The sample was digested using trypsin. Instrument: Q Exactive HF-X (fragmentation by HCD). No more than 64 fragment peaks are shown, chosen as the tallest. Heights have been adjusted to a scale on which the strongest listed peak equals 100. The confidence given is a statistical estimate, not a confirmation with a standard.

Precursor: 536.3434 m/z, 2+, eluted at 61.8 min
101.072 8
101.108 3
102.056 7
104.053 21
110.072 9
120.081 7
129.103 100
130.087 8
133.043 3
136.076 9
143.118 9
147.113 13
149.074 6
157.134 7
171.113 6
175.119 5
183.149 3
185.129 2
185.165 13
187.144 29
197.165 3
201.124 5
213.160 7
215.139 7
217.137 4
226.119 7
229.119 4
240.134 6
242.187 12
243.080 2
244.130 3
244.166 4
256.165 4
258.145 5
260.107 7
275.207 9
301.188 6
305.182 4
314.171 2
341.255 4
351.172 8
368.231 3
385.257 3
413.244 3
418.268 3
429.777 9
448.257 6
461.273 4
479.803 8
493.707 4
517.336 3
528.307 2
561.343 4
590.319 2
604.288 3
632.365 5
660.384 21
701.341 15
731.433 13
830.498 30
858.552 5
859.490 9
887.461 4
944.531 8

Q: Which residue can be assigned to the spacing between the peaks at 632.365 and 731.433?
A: The peaks are 99.068 apart, matching valine (V) with residue mass 99.068.

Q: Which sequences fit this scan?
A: LKVVDVIGTK
ID confidence: 0.99

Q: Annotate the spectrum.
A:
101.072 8 unassigned
101.108 3 imm K
102.056 7 unassigned
104.053 21 unassigned
110.072 9 unassigned
120.081 7 unassigned
129.103 100 y1-H2O
130.087 8 y1-NH3
133.043 3 unassigned
136.076 9 unassigned
143.118 9 unassigned
147.113 13 y1
149.074 6 unassigned
157.134 7 unassigned
171.113 6 unassigned
175.119 5 unassigned
183.149 3 unassigned
185.129 2 unassigned
185.165 13 unassigned
187.144 29 unassigned
197.165 3 unassigned
201.124 5 unassigned
213.160 7 unassigned
215.139 7 unassigned
217.137 4 unassigned
226.119 7 unassigned
229.119 4 unassigned
240.134 6 unassigned
242.187 12 b2
243.080 2 unassigned
244.130 3 unassigned
244.166 4 unassigned
256.165 4 unassigned
258.145 5 unassigned
260.107 7 unassigned
275.207 9 unassigned
301.188 6 unassigned
305.182 4 y3
314.171 2 unassigned
341.255 4 b3
351.172 8 unassigned
368.231 3 unassigned
385.257 3 unassigned
413.244 3 unassigned
418.268 3 y4
429.777 9 unassigned
448.257 6 unassigned
461.273 4 unassigned
479.803 8 y9^2+
493.707 4 unassigned
517.336 3 y5
528.307 2 unassigned
561.343 4 unassigned
590.319 2 unassigned
604.288 3 unassigned
632.365 5 y6
660.384 21 unassigned
701.341 15 unassigned
731.433 13 y7
830.498 30 y8
858.552 5 unassigned
859.490 9 unassigned
887.461 4 unassigned
944.531 8 unassigned

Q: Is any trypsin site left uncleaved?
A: 1 found, after K2.

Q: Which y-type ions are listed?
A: y1, y3, y4, y5, y6, y7, y8 and y9.